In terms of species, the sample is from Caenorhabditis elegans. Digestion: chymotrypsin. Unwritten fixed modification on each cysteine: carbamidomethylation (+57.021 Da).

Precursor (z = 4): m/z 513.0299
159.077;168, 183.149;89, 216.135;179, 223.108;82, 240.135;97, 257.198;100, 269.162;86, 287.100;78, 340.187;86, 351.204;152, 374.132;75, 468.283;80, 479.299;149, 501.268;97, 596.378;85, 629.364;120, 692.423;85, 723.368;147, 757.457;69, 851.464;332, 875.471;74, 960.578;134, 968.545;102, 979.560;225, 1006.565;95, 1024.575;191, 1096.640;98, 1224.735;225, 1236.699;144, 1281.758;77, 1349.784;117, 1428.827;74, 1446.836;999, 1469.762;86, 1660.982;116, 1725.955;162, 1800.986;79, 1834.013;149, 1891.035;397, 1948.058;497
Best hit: TGGGDSKPIEKKKEDKKGF
Confidence: firm
Modifications: none
Precursor error: +0.1 ppm
Bond coverage: 12 of 18
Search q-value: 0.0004
Protein match: ADP/ATP translocase (ant-1.3, G5EFW8)
Species: Caenorhabditis elegans
Measured neutral mass: 2048.090 Da
Peak labels:
159.077 b2
216.135 internal-SK
223.108 y2
257.198 internal-KK
287.100 internal-GGGD
340.187 internal-PIE
351.204 y3
468.283 internal-KPIE
479.299 y4
501.268 internal-KKED
596.378 internal-PIEKK
723.368 y6
851.464 y7
979.560 y8
1236.699 y10
1349.784 y11
1428.827 y12-H2O
1446.836 y12
1834.013 y16
1891.035 y17
1948.058 y18